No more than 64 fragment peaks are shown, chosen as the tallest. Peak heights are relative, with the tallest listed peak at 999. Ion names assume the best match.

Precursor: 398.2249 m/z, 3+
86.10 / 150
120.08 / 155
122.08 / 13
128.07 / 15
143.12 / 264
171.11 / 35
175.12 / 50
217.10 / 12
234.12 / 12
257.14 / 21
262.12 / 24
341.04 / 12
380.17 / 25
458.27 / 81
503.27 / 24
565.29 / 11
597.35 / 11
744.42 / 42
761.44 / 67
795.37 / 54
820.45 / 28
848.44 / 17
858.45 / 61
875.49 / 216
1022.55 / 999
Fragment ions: 175.12 [y1], 458.27 [y4], 761.44 [y6], 875.49 [y7], 1022.55 [y8], 171.11 [b2], 597.35 [y5-NH3], 744.42 [y6-NH3], 858.45 [y7-NH3], 503.27 [y8-NH3++], 143.12 [a2], 234.12 [int(FN-CO)], 262.12 [int(FN)], 565.29 [int(FNFR)], 86.10 [imm(L/I)], 120.08 [imm(F)]
Top hit: GLFNFRPSVR (high)
PTMs: none | Chemical formula: C55H85N17O13 | Theoretical neutral mass: 1191.6513 Da | Cleavages seen: 5 of 9 | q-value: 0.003 | Residues whose order the peaks leave open: G1-L2, F5-R6, P7-V9

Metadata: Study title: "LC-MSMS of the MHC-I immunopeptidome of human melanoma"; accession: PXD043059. The sample derives from Homo sapiens. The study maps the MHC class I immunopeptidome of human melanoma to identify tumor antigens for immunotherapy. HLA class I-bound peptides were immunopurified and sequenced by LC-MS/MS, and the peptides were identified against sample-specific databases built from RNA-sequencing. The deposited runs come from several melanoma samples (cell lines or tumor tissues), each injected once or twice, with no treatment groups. Sample conditions: extract: MHC class I immunoprecipitated peptides. Data were acquired on peptides that had not been treated with a protease. Which instrument? orbitrap.